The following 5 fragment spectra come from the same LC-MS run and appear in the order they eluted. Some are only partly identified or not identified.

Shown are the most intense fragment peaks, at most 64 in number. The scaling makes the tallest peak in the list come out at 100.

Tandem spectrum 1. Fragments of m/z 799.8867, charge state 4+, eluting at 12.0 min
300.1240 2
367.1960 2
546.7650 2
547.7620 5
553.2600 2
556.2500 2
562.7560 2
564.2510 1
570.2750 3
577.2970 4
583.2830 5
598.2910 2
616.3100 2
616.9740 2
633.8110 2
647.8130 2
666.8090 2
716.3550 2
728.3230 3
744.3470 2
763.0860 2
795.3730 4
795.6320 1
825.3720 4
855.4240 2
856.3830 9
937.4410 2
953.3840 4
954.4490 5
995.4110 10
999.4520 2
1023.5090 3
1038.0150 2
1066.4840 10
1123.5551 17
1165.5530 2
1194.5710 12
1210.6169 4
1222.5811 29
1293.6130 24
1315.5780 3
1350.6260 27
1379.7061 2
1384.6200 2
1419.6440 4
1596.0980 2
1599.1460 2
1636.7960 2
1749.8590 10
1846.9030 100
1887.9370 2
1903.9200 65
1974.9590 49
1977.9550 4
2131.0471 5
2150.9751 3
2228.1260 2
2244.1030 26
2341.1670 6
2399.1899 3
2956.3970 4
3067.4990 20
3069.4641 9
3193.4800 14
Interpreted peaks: {"577.2970": "y11^2+", "1210.6169": "y12", "1636.7960": "y18", "1749.8590": "y19", "1846.9030": "y20", "616.3100": "y20^3+", "1903.9200": "y21", "1974.9590": "y22", "2131.0471": "y24", "2244.1030": "y25", "2341.1670": "y26", "1023.5090": "y34^3+", "856.3830": "b10", "1066.4840": "b12", "1222.5811": "b14", "1293.6130": "b15", "1350.6260": "b16", "553.2600": "b13-H2O^2+", "666.8090": "b16-H2O^2+", "1194.5710": "a14", "795.3730": "prec-H2O^4+", "795.6320": "prec-NH3^4+", "367.1960": "int(PP(ox)GV)"}
Best match: GAP(ox)GEKGEGGPP(ox)GVAGPP(ox)GGSGPAGP(ox)P(ox)GPQGVKGER
Posterior probability: 20%
Other candidates: GAP(ox)GEKGEGGPP(ox)GVAGPP(ox)GGSGPAGPP(ox)GP(ox)QGVKGER (prob. 15%)
The fragments leave the site open.

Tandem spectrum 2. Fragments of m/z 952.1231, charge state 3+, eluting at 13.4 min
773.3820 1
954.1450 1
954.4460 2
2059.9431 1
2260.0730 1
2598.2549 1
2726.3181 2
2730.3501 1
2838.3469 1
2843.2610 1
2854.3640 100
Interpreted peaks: no assignments
Best match: unassigned

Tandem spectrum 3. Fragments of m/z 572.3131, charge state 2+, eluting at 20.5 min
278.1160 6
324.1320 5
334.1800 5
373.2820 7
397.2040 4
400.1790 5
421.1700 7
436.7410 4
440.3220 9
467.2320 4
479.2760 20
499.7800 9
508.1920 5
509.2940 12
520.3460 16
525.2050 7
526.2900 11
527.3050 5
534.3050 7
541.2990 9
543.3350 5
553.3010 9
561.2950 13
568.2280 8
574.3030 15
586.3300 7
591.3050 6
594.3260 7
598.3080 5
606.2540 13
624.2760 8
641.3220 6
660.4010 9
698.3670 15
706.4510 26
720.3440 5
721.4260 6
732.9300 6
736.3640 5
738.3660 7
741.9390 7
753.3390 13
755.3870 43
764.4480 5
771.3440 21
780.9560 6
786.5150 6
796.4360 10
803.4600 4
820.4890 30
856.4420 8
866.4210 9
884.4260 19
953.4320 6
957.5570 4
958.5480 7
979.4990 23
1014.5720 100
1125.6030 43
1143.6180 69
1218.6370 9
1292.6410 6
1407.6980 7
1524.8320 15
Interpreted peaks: {"373.2820": "y3", "520.3460": "y4", "706.4510": "y6", "820.4890": "y7", "957.5570": "y8", "479.2760": "y8^2+", "1014.5720": "y9", "324.1320": "b3", "525.2050": "b5", "624.2760": "b6", "771.3440": "b7", "884.4260": "b8", "803.4600": "y7-NH3", "606.2540": "b6-H2O", "753.3390": "b7-H2O", "866.4210": "b8-H2O", "979.4990": "b9-H2O", "1143.6180": "prec"}
Best match: Q(deam)GHNSVFLIK
Posterior probability: 99%
Mods: deamidation on Q1
Formula: C52H82N14O15
Backbone bonds with an ion: 8 of 9
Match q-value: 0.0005
Protein's organism: Homo sapiens

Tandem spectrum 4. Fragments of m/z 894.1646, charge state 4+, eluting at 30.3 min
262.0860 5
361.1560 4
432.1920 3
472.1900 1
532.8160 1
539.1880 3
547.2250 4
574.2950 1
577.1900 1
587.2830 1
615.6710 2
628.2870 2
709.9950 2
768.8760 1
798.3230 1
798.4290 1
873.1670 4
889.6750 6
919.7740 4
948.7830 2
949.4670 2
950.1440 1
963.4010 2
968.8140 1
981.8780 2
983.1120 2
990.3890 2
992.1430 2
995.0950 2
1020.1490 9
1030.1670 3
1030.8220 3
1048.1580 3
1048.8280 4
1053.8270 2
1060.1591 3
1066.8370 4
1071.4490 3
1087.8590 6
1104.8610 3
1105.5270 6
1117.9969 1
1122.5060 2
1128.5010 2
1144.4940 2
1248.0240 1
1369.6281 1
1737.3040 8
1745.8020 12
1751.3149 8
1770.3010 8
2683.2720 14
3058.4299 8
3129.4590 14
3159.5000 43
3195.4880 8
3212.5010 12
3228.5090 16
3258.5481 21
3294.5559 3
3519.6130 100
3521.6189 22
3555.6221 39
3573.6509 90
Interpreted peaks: no assignments
Best match: no reliable match

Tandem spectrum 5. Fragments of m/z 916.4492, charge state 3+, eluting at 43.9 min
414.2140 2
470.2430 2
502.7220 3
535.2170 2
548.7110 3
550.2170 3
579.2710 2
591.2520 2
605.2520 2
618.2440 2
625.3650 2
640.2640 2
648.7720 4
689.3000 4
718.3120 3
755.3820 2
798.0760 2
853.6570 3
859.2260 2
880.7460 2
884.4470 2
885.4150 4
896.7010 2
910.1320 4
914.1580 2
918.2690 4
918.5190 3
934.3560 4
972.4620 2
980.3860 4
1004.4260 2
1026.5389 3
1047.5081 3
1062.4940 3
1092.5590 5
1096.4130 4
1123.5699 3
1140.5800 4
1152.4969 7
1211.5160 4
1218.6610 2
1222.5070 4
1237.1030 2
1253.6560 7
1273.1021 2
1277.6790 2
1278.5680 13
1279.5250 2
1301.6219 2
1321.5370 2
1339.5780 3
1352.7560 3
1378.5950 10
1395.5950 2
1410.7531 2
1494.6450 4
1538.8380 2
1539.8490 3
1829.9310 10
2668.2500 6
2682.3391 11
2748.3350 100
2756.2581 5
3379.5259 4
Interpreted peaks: {"625.3650": "y5", "1026.5389": "y8", "1140.5800": "y9", "1253.6560": "y10", "1538.8380": "y13", "618.2440": "b4", "1096.4130": "b8", "548.7110": "b8^2+", "605.2520": "b9^2+", "648.7720": "b10^2+", "1395.5950": "b11", "1494.6450": "b12", "1123.5699": "y9-NH3", "640.2640": "b10-NH3^2+", "689.3000": "b11-H2O^2+", "1539.8490": "y13 M+1"}
Best match: (cam)-RM(ox)PC(cam)AEDYLSVVLNQLC(cam)VLHEK
Posterior probability: 20%
Other candidates: (cam)-RMP(ox)C(cam)AEDYLSVVLNQLC(cam)VLHEK (prob. 15%)
The fragments leave the site open.

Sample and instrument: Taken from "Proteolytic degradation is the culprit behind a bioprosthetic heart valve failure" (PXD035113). The origin of the sample is Homo sapiens. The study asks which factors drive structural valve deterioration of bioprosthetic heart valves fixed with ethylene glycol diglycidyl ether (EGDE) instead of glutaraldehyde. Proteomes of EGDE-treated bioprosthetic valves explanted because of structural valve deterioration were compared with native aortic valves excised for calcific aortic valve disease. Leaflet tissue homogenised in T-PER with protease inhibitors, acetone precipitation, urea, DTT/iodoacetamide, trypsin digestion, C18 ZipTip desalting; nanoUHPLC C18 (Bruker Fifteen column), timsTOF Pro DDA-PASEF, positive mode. The digest was prepared with trypsin.